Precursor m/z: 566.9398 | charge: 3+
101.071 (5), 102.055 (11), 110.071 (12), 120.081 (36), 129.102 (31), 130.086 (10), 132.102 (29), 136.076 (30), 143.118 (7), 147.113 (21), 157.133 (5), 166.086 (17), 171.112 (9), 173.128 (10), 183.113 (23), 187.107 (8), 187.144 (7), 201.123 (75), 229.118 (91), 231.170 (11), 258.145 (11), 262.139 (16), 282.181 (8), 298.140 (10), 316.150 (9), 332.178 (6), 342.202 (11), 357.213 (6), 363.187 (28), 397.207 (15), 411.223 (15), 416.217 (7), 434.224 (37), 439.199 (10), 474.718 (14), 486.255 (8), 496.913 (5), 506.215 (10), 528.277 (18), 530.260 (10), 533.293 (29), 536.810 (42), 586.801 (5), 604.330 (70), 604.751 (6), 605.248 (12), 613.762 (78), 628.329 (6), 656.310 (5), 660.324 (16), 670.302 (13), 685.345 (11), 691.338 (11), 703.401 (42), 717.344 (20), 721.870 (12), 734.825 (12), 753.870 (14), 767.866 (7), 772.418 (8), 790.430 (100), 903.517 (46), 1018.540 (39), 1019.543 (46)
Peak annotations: y1 = 132.10, y2 = 231.17, b8++ = 439.20, b9++ = 474.72, b11++ = 613.76, b12++ = 670.30, b13++ = 734.83, y3-H2O = 342.20, b11-H2O++ = 604.75, b11-NH3++ = 605.25, imm E = 102.06, imm H = 110.07, imm Y = 136.08
Putative peptide: NTHATTHNAYDLEVI
How sure: 85%
Runners-up: -
Formula: C73H111N21O26
Calculated mass: 1697.8009 Da
Precursor error: -2.0 ppm
Explained intensity: 18%
Bonds covered: 6 of 14
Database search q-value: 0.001
Source protein: Poly [ADP-ribose] polymerase 1 (PARP1, P09874)
Protein positions: 820-834
Protein's organism: Homo sapiens
Precursor neutral mass: 1697.798 Da

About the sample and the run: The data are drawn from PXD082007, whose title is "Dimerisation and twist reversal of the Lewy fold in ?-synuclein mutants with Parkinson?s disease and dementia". Organism of origin: Homo sapiens. Sample details: material: brain; extract: sarkosyl-insoluble fraction; method: label-free LC-MS/MS, Q Exactive Plus. Peptides were generated by digestion with trypsin. Fragmentation method: HCD.